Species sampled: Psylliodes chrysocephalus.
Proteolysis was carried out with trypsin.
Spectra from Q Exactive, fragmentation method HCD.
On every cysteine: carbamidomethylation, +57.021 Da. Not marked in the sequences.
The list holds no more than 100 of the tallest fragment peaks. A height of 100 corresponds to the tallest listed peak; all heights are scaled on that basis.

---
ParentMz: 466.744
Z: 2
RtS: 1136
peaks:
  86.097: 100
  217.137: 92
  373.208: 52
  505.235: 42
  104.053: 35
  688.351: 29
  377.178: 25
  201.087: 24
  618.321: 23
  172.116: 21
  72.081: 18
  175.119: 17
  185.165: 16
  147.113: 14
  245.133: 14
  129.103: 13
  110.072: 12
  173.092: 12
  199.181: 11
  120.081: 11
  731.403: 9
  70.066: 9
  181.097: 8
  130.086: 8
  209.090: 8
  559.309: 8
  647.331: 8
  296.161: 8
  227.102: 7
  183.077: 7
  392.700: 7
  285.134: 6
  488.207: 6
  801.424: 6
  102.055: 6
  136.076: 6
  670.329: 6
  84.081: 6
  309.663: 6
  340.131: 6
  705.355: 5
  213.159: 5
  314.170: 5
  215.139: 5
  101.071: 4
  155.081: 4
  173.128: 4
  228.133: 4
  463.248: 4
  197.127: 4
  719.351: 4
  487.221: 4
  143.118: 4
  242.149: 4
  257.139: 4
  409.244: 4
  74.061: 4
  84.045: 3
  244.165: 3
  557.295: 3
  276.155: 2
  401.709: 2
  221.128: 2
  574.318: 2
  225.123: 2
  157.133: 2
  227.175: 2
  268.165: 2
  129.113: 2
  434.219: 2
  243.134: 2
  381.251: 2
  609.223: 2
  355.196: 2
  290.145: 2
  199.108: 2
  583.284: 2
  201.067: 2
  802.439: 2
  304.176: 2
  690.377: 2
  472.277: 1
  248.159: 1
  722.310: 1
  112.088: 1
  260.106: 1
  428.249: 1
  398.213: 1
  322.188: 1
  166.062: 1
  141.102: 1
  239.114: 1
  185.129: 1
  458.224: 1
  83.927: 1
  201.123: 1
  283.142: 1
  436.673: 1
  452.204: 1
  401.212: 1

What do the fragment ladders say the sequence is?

The precursor ion at m/z 466.744 carries charge 2+, so its neutral mass is 931.473 Da.

y series | from C-terminus | start H2O + H+ (19.018):
y1 147.113: +128.095 = K
y2 276.155: +129.042 = E
y3 373.208: +97.053 = P
y4 472.277: +99.069 = V
y5 559.309: +87.032 = S
y6 688.351: +129.042 = E
Gap from the last y ion to MH+: 244.13 = maybe F + P, or L/I + M; order not shown

So far the sequence reads [244.13 Da]ESVPEK, with masses in place of the unread parts.

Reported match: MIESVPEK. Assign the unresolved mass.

MI weighs 244.125, for the gap of 244.13.
Total: 931.468 Da calculated, 931.473 Da from the precursor.

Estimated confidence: 0.98
Ions assigned: Imm-P at 70.066 | Imm-V at 72.081 | Imm-E-H2O at 84.045 | Imm-K-NH3 at 84.081 | Imm-L/I at 86.097 | Imm-E at 102.055 | Imm-M at 104.053 | y1-H2O at 129.103 | y1-NH3 at 130.086 | y1 at 147.113 | int(VP) at 197.127 | int(PE-CO) at 199.108 | int(IE-CO) at 215.139 | a2 at 217.137 | int(IE-H2O) at 225.123 | int(PE) at 227.102 | int(IE) at 243.134 | b2 at 245.133 | y2 at 276.155 | y3-H2O at 355.196 | y3 at 373.208 | precursor-NH3++ at 458.224 | y4 at 472.277 | y5 at 559.309 | y6 at 688.351
Probably mixed in: EALLQSDR (2+, m/z 466.25): y1 at 175.119 | b2 at 201.087 | y2 at 290.145 | b3 at 314.170 | y3 at 377.178 | y4 at 505.235 | y5 at 618.321 | y6 at 731.403 | y7 at 802.439